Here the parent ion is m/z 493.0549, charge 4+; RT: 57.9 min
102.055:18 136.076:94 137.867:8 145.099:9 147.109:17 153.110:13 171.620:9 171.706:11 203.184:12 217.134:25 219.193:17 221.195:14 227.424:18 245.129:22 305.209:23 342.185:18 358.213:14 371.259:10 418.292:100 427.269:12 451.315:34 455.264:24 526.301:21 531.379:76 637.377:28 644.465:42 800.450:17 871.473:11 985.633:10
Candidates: {"[iTRAQ8plex]-IIIPPFLAYGEK[iTRAQ8plex]": "99%"}
Modifications: an iTRAQ 8-plex tag on the N-terminus and an iTRAQ 8-plex tag on K12 | Molecular formula: C82[13C]14H153N19[15N]2O22 | Calculated monoisotopic mass: 1968.1909 Da | Matched intensity: 77% | Bond coverage: 8 of 11 | Order not fixed by the main ion series: P4-F6, G10-E11
Fragment assignments:
- immonium E, 102.055
- immonium Y, 136.076
- int PF-CO, 217.134
- int PF, 245.129
- whole tag, 305.209
- int PFL, 358.213
- b1, 418.292
- y1, 451.315
- int IPPF, 455.264
- int PPFLA, 526.301
- b2, 531.379
- y3, 637.377
- b3, 644.465
- y4, 800.450
- y5, 871.473
- b6, 985.633

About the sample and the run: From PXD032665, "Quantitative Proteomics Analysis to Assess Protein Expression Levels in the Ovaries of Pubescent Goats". The sample under study is from Capra hircus. The sample: strain: Anhui white goat; material: ovary; itraq mix: prepubertal and pubertal ovaries. The proteins underwent trypsin digestion. Analysis was carried out on Q Exactive HF.